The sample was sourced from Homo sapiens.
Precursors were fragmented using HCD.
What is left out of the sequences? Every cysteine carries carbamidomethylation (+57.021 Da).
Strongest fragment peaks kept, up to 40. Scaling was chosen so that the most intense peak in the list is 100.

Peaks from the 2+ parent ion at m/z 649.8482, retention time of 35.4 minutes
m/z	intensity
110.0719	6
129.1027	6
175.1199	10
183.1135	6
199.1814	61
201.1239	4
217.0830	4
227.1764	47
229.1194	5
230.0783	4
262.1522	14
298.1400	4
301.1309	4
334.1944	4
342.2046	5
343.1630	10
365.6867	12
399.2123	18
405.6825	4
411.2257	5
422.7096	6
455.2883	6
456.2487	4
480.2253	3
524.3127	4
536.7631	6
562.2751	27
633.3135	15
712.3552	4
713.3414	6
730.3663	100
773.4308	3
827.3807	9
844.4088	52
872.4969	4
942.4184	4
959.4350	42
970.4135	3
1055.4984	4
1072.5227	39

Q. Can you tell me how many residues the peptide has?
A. The peptide has 11 residues.

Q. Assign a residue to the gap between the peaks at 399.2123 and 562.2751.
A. Gap of 163.0628 observed, consistent with residue mass 163.0633 for tyrosine (Y).

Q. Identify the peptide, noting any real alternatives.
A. LLLDNPAYHSR - 99%

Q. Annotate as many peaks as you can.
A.
H immonium: 110.0719
y1: 175.1199
a2: 199.1814
int LD-CO: 201.1239
b2: 227.1764
int LD: 229.1194
int DN: 230.0783
y2: 262.1522
int YH: 301.1309
int LLD: 342.2046
int LDN: 343.1630
y6++: 365.6867
y3: 399.2123
y7++: 422.7096
b4: 455.2883
int LLDN: 456.2487
y8++: 480.2253
y9++: 536.7631
y4: 562.2751
y5: 633.3135
y6-H2O: 712.3552
y6-NH3: 713.3414
y6: 730.3663
y7-NH3: 827.3807
y7: 844.4088
y8-NH3: 942.4184
y8: 959.4350
y9-NH3: 1055.4984
y9: 1072.5227

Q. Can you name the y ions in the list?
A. y1, y2, y3, y4, y5, y6, y7, y8 and y9.